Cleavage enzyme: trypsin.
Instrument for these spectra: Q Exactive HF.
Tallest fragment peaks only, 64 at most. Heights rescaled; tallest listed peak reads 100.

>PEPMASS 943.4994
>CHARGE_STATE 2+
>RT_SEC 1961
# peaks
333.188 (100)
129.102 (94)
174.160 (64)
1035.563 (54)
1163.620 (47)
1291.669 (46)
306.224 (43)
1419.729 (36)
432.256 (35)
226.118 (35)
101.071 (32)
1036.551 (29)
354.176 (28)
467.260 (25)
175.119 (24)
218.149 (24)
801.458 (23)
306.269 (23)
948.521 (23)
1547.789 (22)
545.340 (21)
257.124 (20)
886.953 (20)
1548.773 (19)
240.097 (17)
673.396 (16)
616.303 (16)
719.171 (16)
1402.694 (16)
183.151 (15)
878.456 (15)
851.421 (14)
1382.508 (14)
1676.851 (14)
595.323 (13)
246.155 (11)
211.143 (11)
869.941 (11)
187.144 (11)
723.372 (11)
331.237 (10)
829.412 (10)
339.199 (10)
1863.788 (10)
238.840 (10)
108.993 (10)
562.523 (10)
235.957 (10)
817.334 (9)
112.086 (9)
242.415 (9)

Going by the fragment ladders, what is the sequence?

At charge 2+, a precursor m/z of 943.4994 gives a neutral mass of 1884.984 Da.

y series (read from the C-terminus; start 19.018, water plus a proton):
y1 175.119: +156.101 = R
y2 246.155: +71.036 = A
y3 333.188: +87.033 = S
y4 432.256: +99.068 = V
y5 545.340: +113.084 = L/I
y6 673.396: +128.056 = Q
y7 801.458: +128.062 = Q
y8 948.521: +147.063 = F
y9 1035.563: +87.042 = S
y10 1163.620: +128.057 = Q
y11 1291.669: +128.049 = Q
y12 1419.729: +128.060 = Q
y13 1547.789: +128.060 = Q
Whole peptide (MH+) minus the last y ion: 338.20 = an open gap

We read the b series from the N-terminus, starting from a proton (1.007):
b2 211.143: +210.136 = tentatively L/I + P, order unknown
b3 339.199: +128.056 = Q
b4 467.260: +128.061 = Q
b5 595.323: +128.063 = Q
b6 723.372: +128.049 = Q

Combined: [210.136 Da]QQQQQSFQQLVSAR. These steps give only the mass of each gap. Read L as L or I.

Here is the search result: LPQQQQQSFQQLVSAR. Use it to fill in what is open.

210.136 Da is LP, whose residues add up to 210.137.
Its calculated mass is 1884.981 Da, and the precursor gives 1884.984.

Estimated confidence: near certain, 99%
Fragment matches:
mz,ion
333.188,y3
1035.563,y9
1163.620,y10
1291.669,y11
1419.729,y12
432.256,y4
226.118,internal-PQ
101.071,imm. Q
354.176,internal-PQQ
467.260,b4
175.119,y1
801.458,y7
948.521,y8
1547.789,y13
545.340,y5
257.124,internal-QQ
886.953,y15²⁺
673.396,y6
1402.694,y12-NH3
183.151,a2
595.323,b5
246.155,y2
211.143,b2
723.372,b6
829.412,y14-H2O²⁺
339.199,b3
112.086,imm. R-NH3